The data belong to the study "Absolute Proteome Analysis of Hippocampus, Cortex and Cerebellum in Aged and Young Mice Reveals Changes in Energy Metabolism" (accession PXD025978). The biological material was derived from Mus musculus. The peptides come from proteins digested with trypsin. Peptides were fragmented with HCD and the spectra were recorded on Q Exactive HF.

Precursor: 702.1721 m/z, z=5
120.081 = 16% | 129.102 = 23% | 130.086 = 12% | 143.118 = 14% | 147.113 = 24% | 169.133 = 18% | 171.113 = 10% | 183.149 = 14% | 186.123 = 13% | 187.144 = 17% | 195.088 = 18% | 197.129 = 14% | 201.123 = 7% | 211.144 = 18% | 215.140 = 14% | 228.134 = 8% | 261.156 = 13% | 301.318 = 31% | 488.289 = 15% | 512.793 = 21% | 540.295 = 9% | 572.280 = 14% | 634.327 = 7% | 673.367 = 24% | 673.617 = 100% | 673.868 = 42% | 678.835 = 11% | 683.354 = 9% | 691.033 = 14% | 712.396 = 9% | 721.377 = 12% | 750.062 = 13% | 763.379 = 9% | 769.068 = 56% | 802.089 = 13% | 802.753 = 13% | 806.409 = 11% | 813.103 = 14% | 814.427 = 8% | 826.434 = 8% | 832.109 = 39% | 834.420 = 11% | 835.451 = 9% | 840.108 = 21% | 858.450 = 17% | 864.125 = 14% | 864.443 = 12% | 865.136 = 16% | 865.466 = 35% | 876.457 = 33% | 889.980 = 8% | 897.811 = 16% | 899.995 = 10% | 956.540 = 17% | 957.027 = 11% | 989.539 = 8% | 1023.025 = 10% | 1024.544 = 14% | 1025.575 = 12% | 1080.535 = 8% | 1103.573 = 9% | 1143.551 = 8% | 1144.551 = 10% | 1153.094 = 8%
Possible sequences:
* GLVPHN[Deamidated]GSLINVGSLLQRAEQQDSGRLYLENK: moderate, 80%
Fragment ions:
147.113 → y1 +K
261.156 → y2 +N
540.295 → y9(2+)
683.354 → y17(3+)
750.062 → y19(3+) +SL
1153.094 → y20(2+) +G
769.068 → y20(3+)
802.089 → y21(3+) +V
840.108 → y22(3+) +N
171.113 → b2 +GL
763.379 → b8
876.457 → b9 +L
989.539 → b10 +I
1103.573 → b11 +N
129.102 → y1-H2O
130.086 → y1-NH3
858.450 → b9-H2O
143.118 → a2